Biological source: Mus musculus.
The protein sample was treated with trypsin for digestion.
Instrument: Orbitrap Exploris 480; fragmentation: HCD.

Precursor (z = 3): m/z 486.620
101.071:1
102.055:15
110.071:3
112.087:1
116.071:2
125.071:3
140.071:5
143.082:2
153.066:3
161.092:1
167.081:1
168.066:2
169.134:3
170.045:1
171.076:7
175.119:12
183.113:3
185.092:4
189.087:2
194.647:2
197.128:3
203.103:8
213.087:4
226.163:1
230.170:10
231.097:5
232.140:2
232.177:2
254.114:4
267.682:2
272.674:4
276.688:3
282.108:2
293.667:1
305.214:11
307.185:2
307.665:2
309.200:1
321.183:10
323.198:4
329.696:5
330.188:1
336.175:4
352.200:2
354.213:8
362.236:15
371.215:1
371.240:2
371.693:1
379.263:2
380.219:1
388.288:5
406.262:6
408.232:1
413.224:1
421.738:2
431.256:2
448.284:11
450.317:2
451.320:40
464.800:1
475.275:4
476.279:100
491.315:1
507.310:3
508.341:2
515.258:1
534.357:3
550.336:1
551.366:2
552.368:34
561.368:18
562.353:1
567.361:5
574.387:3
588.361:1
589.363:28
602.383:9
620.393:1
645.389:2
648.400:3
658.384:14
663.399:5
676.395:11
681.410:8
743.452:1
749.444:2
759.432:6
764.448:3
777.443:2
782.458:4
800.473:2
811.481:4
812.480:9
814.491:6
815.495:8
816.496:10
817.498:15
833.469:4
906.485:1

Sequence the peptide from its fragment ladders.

In neutral form, the 3+ precursor at m/z 486.620 has a mass of 1456.838 Da.

Here is the y series, read from the C-terminus and starting from water plus a proton (19.018):
y1 451.320: +432.302 = K(+304.21)
y2 552.368: +101.048 = T
y3 681.410: +129.042 = E
y4 782.458: +101.048 = T
From the last y ion to the intact peptide (MH+): 675.39 = a gap (residues unknown)

b series from the N-terminal end, starting value H+ (1.007):
b1 362.236: +361.229 = G with the terminal +304.21
b2 476.279: +114.043 = N
b3 589.363: +113.084 = L/I
b4 676.395: +87.032 = S
b5 777.443: +101.048 = T
b6 906.485: +129.042 = E
Final b -> MH+ less water: 533.35 = perhaps K(+304.21) + T (order unknown)

[TMTpro]-GNLSTETK[TMTpro], calculated mass 1456.838 Da, is the peptide that was matched. The ladders do not distinguish L from I.

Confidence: 0.99
Ions assigned: 102.06 (immonium E) | 161.09 (ST-CO internal) | 171.08 (ST-H2O internal) | 189.09 (ST internal) | 203.10 (TE-CO internal) | 213.09 (TE-H2O internal) | 226.16 (y(1) 2+) | 231.10 (TE internal) | 267.68 (y(2)-H2O 2+) | 276.69 (y(2) 2+) | 305.21 (cleaved tag) | 362.24 (b(1)) | 448.28 (a(2)) | 451.32 (y(1)) | 476.28 (b(2)) | 534.36 (y(2)-H2O) | 552.37 (y(2)) | 561.37 (a(3)) | 589.36 (b(3)) | 648.40 (a(4)) | 658.38 (b(4)-H2O) | 663.40 (y(3)-H2O) | 676.40 (b(4)) | 681.41 (y(3)) | 749.44 (a(5)) | 759.43 (b(5)-H2O) | 764.45 (y(4)-H2O) | 777.44 (b(5)) | 782.46 (y(4)) | 906.49 (b(6))